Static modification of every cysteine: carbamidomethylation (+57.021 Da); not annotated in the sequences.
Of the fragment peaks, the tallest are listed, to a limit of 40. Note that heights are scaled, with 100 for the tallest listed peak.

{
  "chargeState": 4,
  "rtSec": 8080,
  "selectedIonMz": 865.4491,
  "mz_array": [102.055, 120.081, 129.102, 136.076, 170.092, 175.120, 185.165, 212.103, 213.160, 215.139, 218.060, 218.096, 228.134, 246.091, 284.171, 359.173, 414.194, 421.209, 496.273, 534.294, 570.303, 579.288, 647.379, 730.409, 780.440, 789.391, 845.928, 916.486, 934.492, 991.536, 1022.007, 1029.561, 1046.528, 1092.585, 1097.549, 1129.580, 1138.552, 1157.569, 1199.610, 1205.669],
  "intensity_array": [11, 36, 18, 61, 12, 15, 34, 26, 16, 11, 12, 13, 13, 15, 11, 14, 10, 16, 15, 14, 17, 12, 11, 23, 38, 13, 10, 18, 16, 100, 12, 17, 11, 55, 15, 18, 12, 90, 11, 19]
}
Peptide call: INSQRPFNAEPPPELLTEGYITPNPIFFTR, probability 0.90
Modifications: none
Chemical formula: C160H240N40O46
Theoretical neutral mass: 3457.7670 Da
Matched intensity: 69%
Backbone bonds with an ion: 10 of 29
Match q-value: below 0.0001
Organism: Mus musculus
Residues whose order the peaks leave open: I1-N2, S3-E10, P11-E14, L16-Y20, P23-N24, P25-I26, F27-T29
Annotated peaks:
175.120  y(1)
570.303  y(4)
780.440  y(6)
991.536  y(8)
496.273  y(8)^2
1092.585  y(9)
1205.669  y(10)
228.134  b(2)
1157.569  b(10)
579.288  b(10)^2
789.391  b(14)^2
845.928  b(15)^2
1129.580  a(10)
212.103  int. PN
215.139  int. LT
359.173  int. PFN
421.209  int. EPPP
534.294  int. PPPEL
647.379  int. PPPELL
102.055  E immonium
120.081  F immonium
136.076  Y immonium

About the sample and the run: The sample material stems from Mus musculus. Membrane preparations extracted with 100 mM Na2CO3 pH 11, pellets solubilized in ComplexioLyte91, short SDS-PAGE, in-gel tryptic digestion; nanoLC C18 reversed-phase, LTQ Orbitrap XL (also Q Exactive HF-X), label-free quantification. Conditions of this sample: genotype: wild type; material: heart; extract: integral membrane fraction (carbonate-extracted); time: adult. Proteins were proteolysed with trypsin.